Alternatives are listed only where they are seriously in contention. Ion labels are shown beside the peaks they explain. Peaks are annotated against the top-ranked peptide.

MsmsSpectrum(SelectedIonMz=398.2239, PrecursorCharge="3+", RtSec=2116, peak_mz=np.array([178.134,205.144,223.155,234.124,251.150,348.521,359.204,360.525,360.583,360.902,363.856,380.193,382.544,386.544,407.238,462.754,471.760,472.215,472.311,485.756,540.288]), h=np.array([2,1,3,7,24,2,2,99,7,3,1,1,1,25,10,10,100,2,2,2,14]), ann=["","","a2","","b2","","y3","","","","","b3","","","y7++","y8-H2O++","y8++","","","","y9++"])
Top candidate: LHENIARPSR, 90%
Modifications: none
Chemical formula: C50H85N19O15
Calculated monoisotopic mass: 1191.6473 Da
Share of listed intensity explained: 52%
Backbone bonds with an ion: 4 of 9
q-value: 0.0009
Order taken from the database: N4-R7, P8-R10

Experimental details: Protease: trypsin. These are CID spectra acquired on LTQ Orbitrap.